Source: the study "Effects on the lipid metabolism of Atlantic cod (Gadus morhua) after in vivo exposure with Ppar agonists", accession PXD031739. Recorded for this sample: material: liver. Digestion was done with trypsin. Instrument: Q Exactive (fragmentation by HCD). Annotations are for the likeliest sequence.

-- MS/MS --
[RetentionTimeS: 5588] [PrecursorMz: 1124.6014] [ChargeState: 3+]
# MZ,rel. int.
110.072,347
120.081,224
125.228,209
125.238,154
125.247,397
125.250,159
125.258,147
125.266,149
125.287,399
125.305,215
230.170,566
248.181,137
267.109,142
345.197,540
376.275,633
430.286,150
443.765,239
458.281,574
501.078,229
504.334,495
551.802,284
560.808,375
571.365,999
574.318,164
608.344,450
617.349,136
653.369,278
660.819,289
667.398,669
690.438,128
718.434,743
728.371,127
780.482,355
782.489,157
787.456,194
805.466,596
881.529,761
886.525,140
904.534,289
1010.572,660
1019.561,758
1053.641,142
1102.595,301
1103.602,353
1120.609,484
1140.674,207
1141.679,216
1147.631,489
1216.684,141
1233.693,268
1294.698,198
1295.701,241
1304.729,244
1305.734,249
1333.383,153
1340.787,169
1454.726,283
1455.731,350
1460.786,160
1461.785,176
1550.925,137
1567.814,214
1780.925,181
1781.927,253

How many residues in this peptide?
26 residues.

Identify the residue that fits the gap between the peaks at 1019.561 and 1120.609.
The distance between the peaks is 101.048, which fits the residue mass of threonine (T), 101.048.

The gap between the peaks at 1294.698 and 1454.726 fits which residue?
That is a gap of 160.028, so it matches cysteine (C) with carbamidomethylation (residue mass 160.031).

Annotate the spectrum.
376.28 [y1], 504.33 [y2], 667.40 [y3], 780.48 [y4], 881.53 [y5], 1010.57 [y6], 1147.63 [y7], 574.32 [y7^2+], 1294.70 [y8], 1454.73 [y9], 1567.81 [y10], 1780.93 [y13], 345.20 [b1], 458.28 [b2], 571.37 [b3], 718.43 [b4], 805.47 [b5], 904.53 [b6], 1019.56 [b7], 1120.61 [b8], 1233.69 [b9], 1304.73 [b10], 787.46 [b5-H2O], 886.53 [b6-H2O], 1102.60 [b8-H2O], 1460.79 [b12-H2O], 430.29 [a2], 690.44 [a4], 267.11 [HE internal], 110.07 [imm(H)], 120.08 [imm(F)], 230.17 [whole tag], 1103.60 [b8-H2O isotope], 1295.70 [y8 isotope], 1305.73 [b10 isotope], 1455.73 [y9 isotope], 1461.79 [b12-H2O isotope], 1781.93 [y13 isotope]

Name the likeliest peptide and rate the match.
[+229.1629]-DLLFSVDTLASSIGGVIC[+57.0215]FHETLYQK[+229.1629] (prob. 99%)